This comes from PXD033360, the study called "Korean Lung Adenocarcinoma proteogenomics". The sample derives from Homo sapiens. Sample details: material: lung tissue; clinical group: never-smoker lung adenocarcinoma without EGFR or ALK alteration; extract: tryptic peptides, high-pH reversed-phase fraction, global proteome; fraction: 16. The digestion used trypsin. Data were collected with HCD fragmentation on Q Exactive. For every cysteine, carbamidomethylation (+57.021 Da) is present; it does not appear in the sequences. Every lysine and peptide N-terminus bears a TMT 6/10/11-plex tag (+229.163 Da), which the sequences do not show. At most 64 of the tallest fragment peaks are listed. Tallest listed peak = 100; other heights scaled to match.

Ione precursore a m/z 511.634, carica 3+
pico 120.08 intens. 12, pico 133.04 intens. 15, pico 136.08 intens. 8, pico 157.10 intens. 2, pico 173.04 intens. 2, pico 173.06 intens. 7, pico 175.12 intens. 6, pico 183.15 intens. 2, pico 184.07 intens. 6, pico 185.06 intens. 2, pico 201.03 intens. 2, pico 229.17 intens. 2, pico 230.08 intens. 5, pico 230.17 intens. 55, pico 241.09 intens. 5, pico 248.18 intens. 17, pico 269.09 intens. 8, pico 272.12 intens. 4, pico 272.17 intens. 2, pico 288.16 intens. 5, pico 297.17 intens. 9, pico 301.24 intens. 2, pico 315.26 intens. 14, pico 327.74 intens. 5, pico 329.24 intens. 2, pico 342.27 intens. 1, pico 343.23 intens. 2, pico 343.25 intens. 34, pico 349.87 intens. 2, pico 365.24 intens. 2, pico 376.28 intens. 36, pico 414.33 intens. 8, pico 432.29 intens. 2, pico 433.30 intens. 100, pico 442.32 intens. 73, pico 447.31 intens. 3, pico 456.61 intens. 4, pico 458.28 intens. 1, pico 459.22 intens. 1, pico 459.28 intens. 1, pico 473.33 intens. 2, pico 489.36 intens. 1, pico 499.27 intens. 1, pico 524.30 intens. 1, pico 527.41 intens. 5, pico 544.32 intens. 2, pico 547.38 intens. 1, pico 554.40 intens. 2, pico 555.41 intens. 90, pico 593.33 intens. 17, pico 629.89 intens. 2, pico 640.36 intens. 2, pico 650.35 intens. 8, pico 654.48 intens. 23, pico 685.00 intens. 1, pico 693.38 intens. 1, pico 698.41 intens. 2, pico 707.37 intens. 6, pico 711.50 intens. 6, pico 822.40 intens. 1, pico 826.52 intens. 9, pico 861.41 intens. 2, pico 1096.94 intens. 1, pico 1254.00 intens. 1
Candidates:
1. IVIVGDGGCGK, 0.99
Modifications: only the fixed ones | Elemental formula: C61[13C]8H119N15[15N]2O19S | Matched intensity: 81% | Backbone bonds with an ion: 10 of 10 | Taxon: Homo sapiens | Neutral mass: 1531.880 Da
Peak annotations:
y(1)	376.28
y(2)	433.30
y(3)	593.33
y(3)++	297.17
y(4)	650.35
y(5)	707.37
y(6)	822.40
b(1)	343.25
b(2)	442.32
b(3)	555.41
b(4)	654.48
b(5)	711.50
b(6)	826.52
y(7)-H2O	861.41
a(1)	315.26
a(2)	414.33
a(3)	527.41
int VG	157.10
int GD	173.06
int GDG	230.08
int VGD	272.12
imm(C(cam))	133.04
intact tag	230.17